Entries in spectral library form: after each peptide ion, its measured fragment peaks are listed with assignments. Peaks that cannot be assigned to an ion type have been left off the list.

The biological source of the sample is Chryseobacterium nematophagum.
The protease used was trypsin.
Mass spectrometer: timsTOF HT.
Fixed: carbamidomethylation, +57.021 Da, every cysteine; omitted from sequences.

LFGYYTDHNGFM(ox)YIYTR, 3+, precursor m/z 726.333
233.163 4 a2
261.162 2 b2
318.182 2 b3
439.230 4 y3
552.316 5 y4
715.379 8 y5
862.412 5 y6
930.415 3 y14(2+)
950.413 2 y15-NH3(2+)
950.911 4 y15-NH3(2+) iso1
1009.484 2 y7
1180.538 3 y9
1317.594 3 y10
1432.630 6 y11
1469.683 3 y12-CH4SO
1515.658 3 y12-H2O
1533.680 18 y12
1696.743 26 y13
1852.832 18 y15-CH4SO
1859.804 9 y14
1901.825 3 b15
1916.827 100 y15
1999.907 4 y16-CH4SO
2063.897 30 y16
2176.982 14 parent
Conf.: 99%

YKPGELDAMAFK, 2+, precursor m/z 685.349
292.164 3 b2
567.301 4 y5
575.282 4 b5
682.329 4 y6
785.367 3 b7-H2O
924.444 6 y8
981.475 9 y9
1078.526 100 y10
1206.625 11 y11
1369.683 41 parent
Conf.: 99%

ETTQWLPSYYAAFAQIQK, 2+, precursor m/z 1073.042
388.260 7 y3
442.197 10 b4-H2O
460.206 14 b4
587.353 12 y5
618.291 12 a5
628.275 19 b5-H2O
646.286 42 b5
653.295 6 internal PSYYAA
731.371 8 a6
734.425 16 y6
741.362 31 b6-H2O
759.370 88 b6
805.454 8 y7
876.494 5 y8
1039.559 11 y9
1386.710 100 y12
1499.783 18 y13
Conf.: 99%